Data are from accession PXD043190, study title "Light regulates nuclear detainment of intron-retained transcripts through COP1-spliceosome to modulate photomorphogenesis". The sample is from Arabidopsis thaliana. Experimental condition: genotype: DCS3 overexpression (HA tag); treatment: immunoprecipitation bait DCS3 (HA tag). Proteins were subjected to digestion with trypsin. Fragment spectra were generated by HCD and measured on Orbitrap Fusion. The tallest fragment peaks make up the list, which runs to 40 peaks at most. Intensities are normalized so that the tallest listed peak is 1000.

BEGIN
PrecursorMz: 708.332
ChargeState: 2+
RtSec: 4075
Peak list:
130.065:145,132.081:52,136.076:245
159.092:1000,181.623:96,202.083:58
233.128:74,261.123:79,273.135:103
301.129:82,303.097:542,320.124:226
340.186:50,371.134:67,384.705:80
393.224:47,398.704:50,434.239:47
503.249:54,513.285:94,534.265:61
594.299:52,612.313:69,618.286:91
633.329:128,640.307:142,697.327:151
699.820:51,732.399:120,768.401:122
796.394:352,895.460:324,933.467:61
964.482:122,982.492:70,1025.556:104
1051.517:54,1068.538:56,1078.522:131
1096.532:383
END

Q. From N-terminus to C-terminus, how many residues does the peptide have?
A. It contains 12 residues.

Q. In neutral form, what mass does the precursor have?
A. 1414.649 Da, where the mass equals 2 times (m/z − 1.00728).

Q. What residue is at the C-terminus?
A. D = aspartate.

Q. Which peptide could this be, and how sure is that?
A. YPIEHGVVSNWD
Estimated confidence: 0.99

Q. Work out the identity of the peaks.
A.
320.12 → y2
261.12 → b2
503.25 → b4
640.31 → b5
697.33 → b6
796.39 → b7
398.70 → b7++
895.46 → b8
982.49 → b9
1096.53 → b10
618.29 → y11-NH3++
964.48 → b9-H2O
1078.52 → b10-H2O
233.13 → a2
612.31 → a5
768.40 → a7
1068.54 → a10
699.82 → parent-NH3++
202.08 → int(SN)
273.14 → int(NW-CO)
301.13 → int(NW)
340.19 → int(PIE)
393.22 → int(HGVV)
534.27 → int(PIEHG)
633.33 → int(PIEHGV)
136.08 → immonium Y
159.09 → immonium W